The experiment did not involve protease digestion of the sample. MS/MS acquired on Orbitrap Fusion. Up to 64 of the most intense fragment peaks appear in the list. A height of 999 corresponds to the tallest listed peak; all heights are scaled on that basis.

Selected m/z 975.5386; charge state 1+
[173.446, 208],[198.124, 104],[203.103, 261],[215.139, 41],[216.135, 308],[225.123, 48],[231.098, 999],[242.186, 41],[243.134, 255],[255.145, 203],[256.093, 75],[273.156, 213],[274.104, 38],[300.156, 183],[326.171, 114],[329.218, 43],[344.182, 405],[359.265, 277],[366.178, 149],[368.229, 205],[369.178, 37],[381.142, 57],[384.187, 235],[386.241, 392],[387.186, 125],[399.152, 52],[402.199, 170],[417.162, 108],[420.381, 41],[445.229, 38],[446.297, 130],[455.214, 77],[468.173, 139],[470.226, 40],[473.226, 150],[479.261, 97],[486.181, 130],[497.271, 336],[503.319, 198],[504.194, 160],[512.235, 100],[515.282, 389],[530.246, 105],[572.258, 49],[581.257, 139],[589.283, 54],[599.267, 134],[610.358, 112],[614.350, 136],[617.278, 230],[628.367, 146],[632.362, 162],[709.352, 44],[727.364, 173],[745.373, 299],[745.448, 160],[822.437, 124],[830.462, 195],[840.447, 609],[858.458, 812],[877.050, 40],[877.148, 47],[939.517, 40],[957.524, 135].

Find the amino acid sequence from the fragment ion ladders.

The neutral mass is 974.531 Da for the 1+ precursor at m/z 975.5386.

y series from the C-terminal end, starting value H2O + H+ (19.018):
y? 359.265: +340.247 = a gap of unknown composition
y? 446.297: +87.032 = S
y? 503.319: +57.022 = G
y? 632.362: +129.043 = E
y? 745.448: +113.086 = L/I
Mass difference, last y ion to MH+: 230.09 = a gap consistent with E + T, or M + V

We read the b series from the N-terminus, starting from a proton (1.007):
b2 231.098: +230.091 = a gap consistent with E + T, or M + V
b3 344.182: +113.084 = L/I
b4 473.226: +129.044 = E
b5 530.246: +57.020 = G
b6 617.278: +87.032 = S
b7 745.373: +128.095 = K
b8 858.458: +113.085 = L/I
Interval from the last b ion to the full peptide (MH+ less H2O): 99.07 = V

Together the steps give <gap 230.091>LEGSKLV, with each open stretch written as its mass. Any L could be I.

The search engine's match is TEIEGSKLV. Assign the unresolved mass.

230.091 = TE (calculated 230.090)
Its calculated mass is 974.528 Da, and the precursor gives 974.531.

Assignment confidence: 0.99
Peak assignments: int SK-H2O (198.124); a2 (203.103); int EI-CO (215.139); int SK (216.135); int EI-H2O (225.123); b2 (231.098); int KL (242.186); int EI (243.134); int GSK-H2O (255.145); int EGS-H2O (256.093); int GSK (273.156); int EGS (274.104); int IEG (300.156); int SKL (329.218); b3 (344.182); y3 (359.265); int GSKL (386.241); int IEGS (387.186); int EGSK (402.199); a4 (445.229); y4 (446.297); b4-H2O (455.214); b4 (473.226); y5 (503.319); b5-H2O (512.235); b5 (530.246); a6 (589.283); b6-H2O (599.267); y6-H2O (614.350); b6 (617.278); y6 (632.362); b7-H2O (727.364); b7 (745.373); y7 (745.448); a8 (830.462); b8-H2O (840.447); b8 (858.458); parent-H2O (957.524)